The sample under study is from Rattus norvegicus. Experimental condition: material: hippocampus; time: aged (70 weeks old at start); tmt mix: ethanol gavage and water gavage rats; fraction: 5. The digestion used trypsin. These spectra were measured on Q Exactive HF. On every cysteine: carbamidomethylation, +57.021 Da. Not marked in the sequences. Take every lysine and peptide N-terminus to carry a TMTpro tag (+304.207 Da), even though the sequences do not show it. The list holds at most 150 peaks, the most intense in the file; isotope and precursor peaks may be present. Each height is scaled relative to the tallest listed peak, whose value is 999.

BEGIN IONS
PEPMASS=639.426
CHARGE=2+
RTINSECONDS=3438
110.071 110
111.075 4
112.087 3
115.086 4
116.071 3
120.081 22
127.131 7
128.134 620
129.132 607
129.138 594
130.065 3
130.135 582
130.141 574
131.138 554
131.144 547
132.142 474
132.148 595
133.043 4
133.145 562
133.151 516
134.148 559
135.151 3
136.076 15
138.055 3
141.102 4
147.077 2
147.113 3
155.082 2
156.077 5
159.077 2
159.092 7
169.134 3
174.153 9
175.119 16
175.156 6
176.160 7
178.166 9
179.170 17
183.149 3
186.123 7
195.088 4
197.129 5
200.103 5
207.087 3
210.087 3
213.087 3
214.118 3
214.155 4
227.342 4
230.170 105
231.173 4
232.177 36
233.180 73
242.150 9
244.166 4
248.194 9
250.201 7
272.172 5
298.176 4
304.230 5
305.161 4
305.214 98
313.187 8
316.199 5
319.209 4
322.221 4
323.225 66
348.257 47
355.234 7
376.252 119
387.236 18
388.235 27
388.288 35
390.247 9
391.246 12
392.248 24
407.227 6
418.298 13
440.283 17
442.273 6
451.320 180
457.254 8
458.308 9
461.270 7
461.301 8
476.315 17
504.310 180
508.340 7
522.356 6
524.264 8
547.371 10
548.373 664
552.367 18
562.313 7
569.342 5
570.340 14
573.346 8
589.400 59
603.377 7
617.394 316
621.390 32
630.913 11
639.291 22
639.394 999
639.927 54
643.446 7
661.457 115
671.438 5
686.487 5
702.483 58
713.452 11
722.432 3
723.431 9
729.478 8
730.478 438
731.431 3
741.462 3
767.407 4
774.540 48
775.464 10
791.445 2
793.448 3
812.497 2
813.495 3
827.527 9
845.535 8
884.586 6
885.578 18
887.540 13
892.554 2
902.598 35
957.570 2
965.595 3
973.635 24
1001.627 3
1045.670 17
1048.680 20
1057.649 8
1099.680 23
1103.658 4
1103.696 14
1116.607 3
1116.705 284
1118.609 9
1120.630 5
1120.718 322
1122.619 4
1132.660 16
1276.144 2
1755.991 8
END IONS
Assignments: 451.320 = y(1), 548.373 = y(2), 902.598 = y(6), 376.252 = b(1), 730.478 = b(5), 827.527 = b(6), 885.578 = y(6)-NH3, 348.257 = a(1), 702.483 = a(5), 630.913 = precursor-NH3^2, 355.234 = int(ALVA), 305.214 = cleaved tag, 127.131 = tag reporter, 128.134 = tag reporter, 129.132 = tag reporter, 129.138 = tag reporter, 130.135 = tag reporter, 130.141 = tag reporter, 131.138 = tag reporter, 131.144 = tag reporter, 132.142 = tag reporter, 132.148 = tag reporter, 133.145 = tag reporter, 133.151 = tag reporter, 134.148 = tag reporter, 135.151 = tag reporter
Rank 1: AALVAPK 60%; or something else 40%
Observed mass: 1276.837 Da
Likely also present: GQITAILGHSGAGK, 3+, precursor 640.05. Ions: 508.340 = y(2), 603.377 = b(3), 723.431 = y(5), 775.464 = b(5), 1001.627 = b(7)